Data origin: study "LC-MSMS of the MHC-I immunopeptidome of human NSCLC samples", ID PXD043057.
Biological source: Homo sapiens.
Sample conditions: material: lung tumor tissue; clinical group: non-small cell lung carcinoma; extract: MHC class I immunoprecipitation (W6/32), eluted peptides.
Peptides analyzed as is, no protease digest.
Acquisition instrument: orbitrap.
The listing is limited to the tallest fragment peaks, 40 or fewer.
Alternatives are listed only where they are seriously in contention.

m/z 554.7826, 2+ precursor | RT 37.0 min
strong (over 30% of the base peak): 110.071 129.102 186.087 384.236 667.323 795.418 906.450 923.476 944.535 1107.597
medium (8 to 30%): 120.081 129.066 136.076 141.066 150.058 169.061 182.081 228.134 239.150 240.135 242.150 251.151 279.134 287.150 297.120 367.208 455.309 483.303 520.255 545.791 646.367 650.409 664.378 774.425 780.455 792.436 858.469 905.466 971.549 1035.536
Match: GQQKFRVDM
Estimated confidence: 99%
Runners-up: none close
PTMs: none | Chemical formula: C47H77N15O14S | Precursor mass error: +1.0 ppm | Matched intensity: 38% | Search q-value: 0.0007 | Source protein: Fos-related antigen 2 (FOSL2, P15408) | Order taken from the database: G1-Q2, R6-D8
Peaks accounted for:
- 150.06: y1
- 520.26: y4
- 667.32: y5
- 795.42: y6
- 923.48: y7
- 186.09: b2
- 905.47: y7-H2O
- 906.45: y7-NH3
- 169.06: b2-NH3
- 297.12: b3-NH3
- 120.08: Imm-F